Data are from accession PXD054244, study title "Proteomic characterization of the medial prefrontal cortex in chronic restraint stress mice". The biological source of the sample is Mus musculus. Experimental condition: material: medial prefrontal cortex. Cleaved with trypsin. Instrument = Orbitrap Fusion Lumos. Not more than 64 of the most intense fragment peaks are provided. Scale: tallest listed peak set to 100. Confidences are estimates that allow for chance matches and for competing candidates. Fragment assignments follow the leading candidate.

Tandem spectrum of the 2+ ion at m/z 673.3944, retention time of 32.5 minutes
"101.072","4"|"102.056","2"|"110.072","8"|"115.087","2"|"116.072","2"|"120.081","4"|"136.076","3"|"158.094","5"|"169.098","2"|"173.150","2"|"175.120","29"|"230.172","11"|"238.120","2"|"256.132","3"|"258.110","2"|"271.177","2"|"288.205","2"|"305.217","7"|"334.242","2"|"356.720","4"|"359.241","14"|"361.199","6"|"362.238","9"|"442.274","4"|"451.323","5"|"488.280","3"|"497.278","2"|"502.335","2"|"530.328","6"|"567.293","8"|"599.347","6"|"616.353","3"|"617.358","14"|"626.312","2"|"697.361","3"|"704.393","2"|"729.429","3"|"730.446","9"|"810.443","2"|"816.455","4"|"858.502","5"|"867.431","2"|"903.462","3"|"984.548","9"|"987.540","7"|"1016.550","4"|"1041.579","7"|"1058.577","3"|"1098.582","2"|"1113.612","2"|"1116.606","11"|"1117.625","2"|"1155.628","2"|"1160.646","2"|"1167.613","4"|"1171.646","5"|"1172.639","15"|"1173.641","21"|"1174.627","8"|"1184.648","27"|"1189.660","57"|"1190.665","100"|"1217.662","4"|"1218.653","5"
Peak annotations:
101.072,Imm-Q
102.056,Imm-E
158.094,y1-NH3+
175.120,y1+
238.120,PAS-H2O internal
256.132,PAS internal
271.177,y2-NH3+
288.205,y2+
305.217,intact tag
334.242,a1+
359.241,y3+
362.238,b1+
488.280,y4+
502.335,a3+
530.328,b3+
599.347,b4-H2O+
616.353,y5+
617.358,b4+
626.312,PASLQE internal
729.429,y6+
730.446,b5+
816.455,y7+
858.502,b6+
984.548,y9+
987.540,b7+
1058.577,b8+
1171.646,b9+
Leading candidate: [TMTpro]-GPASLQEAIR, probability 0.99
Modified residues: a TMTpro tag on the N-terminus
Calculated mass: 1344.7686 Da
Precursor mass error: +4.2 ppm
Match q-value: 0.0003
Organism: Mus musculus
Observed mass: 1344.774 Da
Order not shown by the fragments: P2-A3